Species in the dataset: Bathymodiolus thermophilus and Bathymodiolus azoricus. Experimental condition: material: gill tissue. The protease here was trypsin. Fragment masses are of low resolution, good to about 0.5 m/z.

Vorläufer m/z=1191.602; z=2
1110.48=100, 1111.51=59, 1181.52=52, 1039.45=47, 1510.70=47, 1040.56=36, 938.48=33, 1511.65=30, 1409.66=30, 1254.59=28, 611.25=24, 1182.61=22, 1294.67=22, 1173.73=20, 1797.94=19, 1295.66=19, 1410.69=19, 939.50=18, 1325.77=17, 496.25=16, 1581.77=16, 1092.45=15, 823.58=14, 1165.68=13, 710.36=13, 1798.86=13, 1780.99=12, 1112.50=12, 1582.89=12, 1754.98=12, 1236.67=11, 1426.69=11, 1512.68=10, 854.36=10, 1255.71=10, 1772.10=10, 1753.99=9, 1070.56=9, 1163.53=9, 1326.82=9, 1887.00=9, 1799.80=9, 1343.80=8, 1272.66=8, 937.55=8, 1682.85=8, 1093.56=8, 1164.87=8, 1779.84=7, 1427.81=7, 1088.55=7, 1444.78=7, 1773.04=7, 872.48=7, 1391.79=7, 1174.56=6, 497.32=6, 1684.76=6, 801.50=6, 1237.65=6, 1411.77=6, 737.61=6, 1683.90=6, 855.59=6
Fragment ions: 496.25 -> y4+; 611.25 -> y5+ +D; 710.36 -> y6+ +V; 823.58 -> y7+ +L; 938.48 -> y8+ +D; 1039.45 -> y9+ +T; 1110.48 -> y10+ +A; 1181.52 -> y11+ +A; 1294.67 -> y12+ +L; 1409.66 -> y13+ +D; 1510.70 -> y14+ +T; 1581.77 -> y15+ +A; 1682.85 -> y16+ +T; 1797.94 -> y17+ +D; 801.50 -> b8+; 872.48 -> b9+ +A; 1088.55 -> b11+ +TD; 1272.66 -> b13+ +LA; 1343.80 -> b14+ +A; 1444.78 -> b15+ +T; 1887.00 -> b19+; 1092.45 -> y10-H2O+; 1163.53 -> y11-H2O+; 1391.79 -> y13-H2O+; 1779.84 -> y17-H2O+; 854.36 -> b9-H2O+; 1070.56 -> b11-H2O+; 1254.59 -> b13-H2O+; 1325.77 -> b14-H2O+; 1426.69 -> b15-H2O+; 1753.99 -> b18-H2O+; 497.32 -> y4+ isotope; 939.50 -> y8+ isotope; 1040.56 -> y9+ isotope; 1111.51 -> y10+ isotope; 1255.71 -> b13-H2O+ isotope; 1295.66 -> y12+ isotope; 1326.82 -> b14-H2O+ isotope; 1410.69 -> y13+ isotope; 1427.81 -> b15-H2O+ isotope; 1511.65 -> y14+ isotope; 1582.89 -> y15+ isotope; 1683.90 -> y16+ isotope; 1798.86 -> y17+ isotope
Plausible peptides:
1. VTIATVDTATDLAATDLVDGEYK (prob. 0.99)
Monoisotopic mass: 2381.1850 Da
Cleavages seen: 14 of 22
Residues the ladder does not order: V1-V6, G20-K23